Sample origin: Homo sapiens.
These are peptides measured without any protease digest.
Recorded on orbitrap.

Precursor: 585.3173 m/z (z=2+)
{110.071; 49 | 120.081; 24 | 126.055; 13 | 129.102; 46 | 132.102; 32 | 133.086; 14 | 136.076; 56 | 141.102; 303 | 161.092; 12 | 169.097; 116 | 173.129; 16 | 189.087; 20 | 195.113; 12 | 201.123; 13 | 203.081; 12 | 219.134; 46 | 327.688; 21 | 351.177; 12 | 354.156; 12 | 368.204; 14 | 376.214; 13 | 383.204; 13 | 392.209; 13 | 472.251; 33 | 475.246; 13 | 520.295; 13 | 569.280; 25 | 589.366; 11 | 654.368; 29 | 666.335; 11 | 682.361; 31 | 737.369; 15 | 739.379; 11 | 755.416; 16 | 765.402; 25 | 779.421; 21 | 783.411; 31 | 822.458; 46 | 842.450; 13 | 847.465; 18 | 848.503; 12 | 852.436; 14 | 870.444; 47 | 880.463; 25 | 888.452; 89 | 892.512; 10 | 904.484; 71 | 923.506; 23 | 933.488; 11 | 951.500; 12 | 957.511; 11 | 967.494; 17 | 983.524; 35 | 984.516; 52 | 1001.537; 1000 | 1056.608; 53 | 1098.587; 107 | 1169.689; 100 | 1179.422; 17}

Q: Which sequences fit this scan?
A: APPGGRSNITSL [99%]

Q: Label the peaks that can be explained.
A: 132.102 = y1, 141.102 = a2, 161.092 = internal TS-CO, 169.097 = b2, 189.087 = internal TS, 195.113 = internal PP, 201.123 = y2-H2O, 219.134 = y2, 368.204 = internal PGGR, 569.280 = internal PGGRSN, 737.369 = b8, 847.465 = y8, 904.484 = y9, 923.506 = a10, 933.488 = b10-H2O, 951.500 = b10, 983.524 = y10-H2O, 984.516 = y10-NH3, 1001.537 = y10, 1098.587 = y11

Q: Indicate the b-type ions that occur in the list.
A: b2, b8 and b10.

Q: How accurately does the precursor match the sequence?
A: Error in ppm: 0.0 (calculated m/z 585.3173).

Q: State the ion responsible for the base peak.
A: The peak at m/z 1001.537 comes from y10, that is, the last 10 residues (PGGRSNITSL), charge 1+.

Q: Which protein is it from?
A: Dihydropyrimidinase-related protein 1 (CRMP1, Q14194), residues 560 to 571 (not unique: other genes encoding it, 2).